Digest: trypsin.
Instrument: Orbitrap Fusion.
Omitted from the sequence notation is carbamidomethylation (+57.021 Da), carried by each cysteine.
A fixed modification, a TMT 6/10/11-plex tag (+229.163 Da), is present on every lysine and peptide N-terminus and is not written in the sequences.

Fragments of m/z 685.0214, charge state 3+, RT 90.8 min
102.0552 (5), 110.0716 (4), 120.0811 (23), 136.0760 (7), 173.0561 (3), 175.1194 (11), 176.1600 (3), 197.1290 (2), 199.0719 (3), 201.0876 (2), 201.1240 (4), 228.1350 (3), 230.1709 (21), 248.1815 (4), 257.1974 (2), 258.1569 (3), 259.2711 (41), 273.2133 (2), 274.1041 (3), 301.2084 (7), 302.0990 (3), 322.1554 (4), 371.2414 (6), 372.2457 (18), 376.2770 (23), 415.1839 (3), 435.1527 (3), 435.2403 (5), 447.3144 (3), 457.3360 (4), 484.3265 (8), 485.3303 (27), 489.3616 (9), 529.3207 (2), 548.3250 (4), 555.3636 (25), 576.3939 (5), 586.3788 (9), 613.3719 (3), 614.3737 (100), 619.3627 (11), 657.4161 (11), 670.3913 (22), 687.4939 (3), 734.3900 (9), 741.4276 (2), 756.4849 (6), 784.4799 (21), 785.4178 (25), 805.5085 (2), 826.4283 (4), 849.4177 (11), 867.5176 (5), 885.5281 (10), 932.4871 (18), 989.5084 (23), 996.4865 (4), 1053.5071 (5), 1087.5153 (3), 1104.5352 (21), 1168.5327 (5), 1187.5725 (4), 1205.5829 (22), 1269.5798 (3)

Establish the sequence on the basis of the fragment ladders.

A precursor at m/z 685.0214 with charge 3+ means a neutral mass of 2052.042 Da.

For the y series, read from the C-terminus and start from water plus a proton (19.018):
y1 175.1194: +156.1016 = R
y2 322.1554: +147.0360 = M(+15.99)
y3 435.2403: +113.0849 = L/I
y4 548.3250: +113.0847 = L/I
y5 619.3627: +71.0377 = A
y6 734.3900: +115.0273 = D
y7 849.4177: +115.0277 = D
y8 996.4865: +147.0688 = F
y9 1053.5071: +57.0206 = G
y10 1168.5327: +115.0256 = possibly D
y11 1269.5798: +101.0471 = T
How far from the last y ion to MH+? 783.47 = an unresolved gap

From a start of one proton (1.007), the b ions read from the N-terminal end:
b1 301.2084: +300.2011 = A with the terminal +229.16
b2 372.2457: +71.0373 = A
b3 485.3303: +113.0846 = L/I
b4 614.3737: +129.0434 = E
b6 784.4799: +170.1062 = a gap consistent with A + V, or G + L/I
b7 885.5281: +101.0482 = T

These singly charged ions give only part of the sequence: AALE[170.1062 Da]T[115.0256 Da]GFDDALLM(+15.99)R. I and L are not distinguished.

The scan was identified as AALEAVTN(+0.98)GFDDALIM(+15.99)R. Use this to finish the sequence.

AV weighs 170.106, for the gap of 170.1062.
N(+0.98) weighs 115.027, for the gap of 115.0256.
The peptide's calculated mass is 2052.040 Da.

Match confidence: 0.99
Labelled peaks:
175.12 y1
322.16 y2
435.24 y3
548.33 y4
619.36 y5
734.39 y6
849.42 y7
996.49 y8
1053.51 y9
1168.53 y10
1269.58 y11
301.21 b1
372.25 b2
485.33 b3
614.37 b4
784.48 b6
885.53 b7
258.16 y2-CH4SO
371.24 y3-CH4SO
484.33 y4-CH4SO
555.36 y5-CH4SO
670.39 y6-CH4SO
785.42 y7-CH4SO
932.49 y8-CH4SO
989.51 y9-CH4SO
1104.54 y10-CH4SO
1205.58 y11-CH4SO
867.52 b7-H2O
273.21 a1
457.34 a3
586.38 a4
756.48 a6
173.06 N(+0.98)G internal
201.09 EA internal
201.12 VT internal
274.10 TN(+0.98)G internal
302.10 DDA internal
415.18 DDAL internal
435.15 N(+0.98)GFD internal
102.06 immonium E
120.08 immonium F
230.17 tag ion